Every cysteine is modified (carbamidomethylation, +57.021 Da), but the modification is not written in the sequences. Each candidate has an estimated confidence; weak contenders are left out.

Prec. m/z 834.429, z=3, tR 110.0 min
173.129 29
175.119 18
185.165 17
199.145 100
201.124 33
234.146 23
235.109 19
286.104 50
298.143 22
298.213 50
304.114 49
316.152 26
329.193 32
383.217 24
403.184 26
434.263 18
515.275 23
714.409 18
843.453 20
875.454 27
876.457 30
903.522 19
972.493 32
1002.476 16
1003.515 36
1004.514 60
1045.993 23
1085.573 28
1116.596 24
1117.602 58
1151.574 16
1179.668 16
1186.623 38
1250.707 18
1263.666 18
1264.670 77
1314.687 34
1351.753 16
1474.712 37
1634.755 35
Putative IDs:
- VVVLSGAGALCCGATLEEAFLHAR - 99%
Mods: only the fixed ones | Backbone bonds with an ion: 14 of 23 | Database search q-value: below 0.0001
Matched peaks:
173.129 29 ?
175.119 18 y1
185.165 17 ?
199.145 100 b2
201.124 33 ?
234.146 23 ?
235.109 19 ?
286.104 50 ?
298.143 22 ?
298.213 50 b3
304.114 49 ?
316.152 26 ?
329.193 32 ?
383.217 24 y3
403.184 26 ?
434.263 18 ?
515.275 23 ?
714.409 18 y6
843.453 20 y7
875.454 27 ?
876.457 30 ?
903.522 19 ?
972.493 32 y8
1002.476 16 y19^2
1003.515 36 ?
1004.514 60 ?
1045.993 23 y20^2
1085.573 28 y9
1116.596 24 ?
1117.602 58 ?
1151.574 16 ?
1179.668 16 ?
1186.623 38 y10
1250.707 18 ?
1263.666 18 ?
1264.670 77 ?
1314.687 34 y12
1351.753 16 ?
1474.712 37 y13
1634.755 35 y14
Likely interfering peptide: LSDFSTAYEHTAYINLLESISK [z=3] - 201.12 -> b2, 234.15 -> y2, 316.15 -> b3, 434.26 -> y4, 903.52 -> y8, 1179.67 -> y10, 1250.71 -> y11, 1351.75 -> y12

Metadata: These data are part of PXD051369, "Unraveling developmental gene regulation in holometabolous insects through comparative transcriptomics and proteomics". Sample: Bombyx mori. Recorded for this sample: material: whole animal; time: pupa, day 3 post-pupation; stage: pupa. Proteins were proteolysed with trypsin. Precursors were fragmented using HCD; instrument: Orbitrap Exploris 480.